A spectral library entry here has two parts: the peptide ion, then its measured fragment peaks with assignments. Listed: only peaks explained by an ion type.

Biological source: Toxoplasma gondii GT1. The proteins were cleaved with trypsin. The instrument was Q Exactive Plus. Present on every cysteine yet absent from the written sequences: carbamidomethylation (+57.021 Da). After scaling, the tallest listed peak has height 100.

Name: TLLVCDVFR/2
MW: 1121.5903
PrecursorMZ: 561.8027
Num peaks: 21
86.097 54 imm(L/I)
120.081 15 imm(F)
133.043 2 imm(C(cam))
158.092 1 y1-NH3
175.119 14 y1
185.165 17 int(LV-CO)
187.143 100 a2
199.180 5 int(LL-CO)
213.159 5 int(LV)
215.138 59 b2
227.175 2 int(LL)
276.063 2 int(CD)
305.159 1 y2-NH3
322.185 2 y2
328.222 14 b3
375.133 2 int(VCD)
421.254 15 y3
536.281 7 y4
696.310 48 y5
795.379 42 y6
908.462 44 y7
How sure: 0.99

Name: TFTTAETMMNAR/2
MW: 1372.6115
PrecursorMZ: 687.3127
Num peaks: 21
120.081 17 imm(F)
173.092 4 int(TA)
175.107 6 int(TT-CO)
175.120 7 y1
185.091 17 int(TT-H2O)
203.102 5 int(TT)
221.128 100 a2
246.156 4 y2
249.123 40 b2
332.159 10 b3-H2O
350.171 8 b3
360.197 7 y3
433.206 6 b4-H2O
491.239 11 y4
622.278 16 y5
723.326 38 y6
852.369 47 y7
923.405 45 y8
1024.453 39 y9
1107.488 4 y10-H2O
1125.500 46 y10
How sure: 0.99

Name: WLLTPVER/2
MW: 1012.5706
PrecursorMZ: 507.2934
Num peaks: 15
72.081 32 imm(V)
74.061 10 imm(T)
84.045 9 imm(E-H2O)
86.097 92 imm(L/I)
159.092 47 imm(W)
175.119 32 y1
215.139 4 int(LT)
250.643 4 y4++
272.175 90 a2
300.170 31 b2
500.281 38 y4
601.329 40 y5
696.396 9 y6-H2O
714.414 100 y6
827.496 24 y7
How sure: 0.99